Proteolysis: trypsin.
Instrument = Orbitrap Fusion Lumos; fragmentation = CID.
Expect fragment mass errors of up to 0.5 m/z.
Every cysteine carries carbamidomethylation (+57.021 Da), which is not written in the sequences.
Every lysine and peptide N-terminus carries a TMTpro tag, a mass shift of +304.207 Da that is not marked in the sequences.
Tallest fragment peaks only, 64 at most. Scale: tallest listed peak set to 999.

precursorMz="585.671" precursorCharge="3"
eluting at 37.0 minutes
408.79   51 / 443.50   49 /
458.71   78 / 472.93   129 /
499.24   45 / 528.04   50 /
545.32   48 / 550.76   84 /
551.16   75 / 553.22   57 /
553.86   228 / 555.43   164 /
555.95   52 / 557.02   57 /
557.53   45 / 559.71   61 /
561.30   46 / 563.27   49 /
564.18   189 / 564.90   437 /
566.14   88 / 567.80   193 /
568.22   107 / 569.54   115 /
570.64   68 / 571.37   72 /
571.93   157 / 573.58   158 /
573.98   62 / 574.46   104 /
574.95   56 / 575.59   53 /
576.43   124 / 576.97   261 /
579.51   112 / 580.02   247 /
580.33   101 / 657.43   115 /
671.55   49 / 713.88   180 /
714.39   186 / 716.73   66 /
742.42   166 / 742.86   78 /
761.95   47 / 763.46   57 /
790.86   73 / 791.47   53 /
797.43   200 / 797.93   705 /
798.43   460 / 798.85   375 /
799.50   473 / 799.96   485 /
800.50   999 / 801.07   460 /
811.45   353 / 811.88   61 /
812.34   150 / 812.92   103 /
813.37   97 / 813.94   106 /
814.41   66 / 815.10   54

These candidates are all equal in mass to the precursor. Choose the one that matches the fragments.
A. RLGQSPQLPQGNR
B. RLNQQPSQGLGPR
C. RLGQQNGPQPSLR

Option B: RLNQQPSQGLGPR.

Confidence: high, 99%
What each peak is: 472.93: b_5^2; 499.24: y_5; 564.90: b_7^2; 657.43: b_9^2; 713.88: b_10^2; 714.39: y_7; 742.42: b_11^2; 798.43: b_4-H2O; 799.50: b_4-NH3; 811.45: y_8